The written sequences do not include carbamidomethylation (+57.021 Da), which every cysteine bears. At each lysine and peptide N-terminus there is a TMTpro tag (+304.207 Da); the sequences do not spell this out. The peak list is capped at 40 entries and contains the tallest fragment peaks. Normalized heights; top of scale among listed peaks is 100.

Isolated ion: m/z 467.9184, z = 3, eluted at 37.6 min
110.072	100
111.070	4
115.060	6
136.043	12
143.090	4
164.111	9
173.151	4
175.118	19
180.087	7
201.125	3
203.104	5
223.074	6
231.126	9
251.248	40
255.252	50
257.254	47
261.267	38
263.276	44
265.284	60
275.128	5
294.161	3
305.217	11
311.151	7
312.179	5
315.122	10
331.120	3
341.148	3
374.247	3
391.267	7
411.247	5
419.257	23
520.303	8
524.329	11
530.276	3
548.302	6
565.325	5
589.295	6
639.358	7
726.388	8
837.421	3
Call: NEQSDLVHR 99%
Formula: C52[13C]7H97N17[15N]2O20 | Calculated monoisotopic mass: 1400.7333 Da | Explained intensity: 35% | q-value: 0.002 | Protein: 26S proteasome non-ATPase regulatory subunit 12 (Psmd12, G3HCS4) | Taxon: Cricetulus griseus | Stretches of unproven order: none
Interpreted peaks: y1+ 175.118, y2+ 312.179, y3+ 411.247, y4+ 524.329, y5+ 639.358, y6+ 726.388, b1+ 419.257, b2+ 548.302, y7-NH3+ 837.421, a1+ 391.267, a2+ 520.303, immonium H 110.072, tag ion 305.217

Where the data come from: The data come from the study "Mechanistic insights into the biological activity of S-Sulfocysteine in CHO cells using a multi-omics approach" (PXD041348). The biological source of the sample is Cricetulus griseus. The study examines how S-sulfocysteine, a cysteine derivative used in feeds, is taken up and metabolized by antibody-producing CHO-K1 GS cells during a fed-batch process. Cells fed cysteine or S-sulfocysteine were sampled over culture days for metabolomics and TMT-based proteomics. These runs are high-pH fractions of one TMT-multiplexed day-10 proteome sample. Experimental condition: run type: fraction series; strain: CHO-K1 GS; material: cells; extract: tryptic peptides, high pH reversed-phase fraction; fraction: fraction 1. Protein digestion was performed with trypsin. These spectra were measured on timsTOF Pro.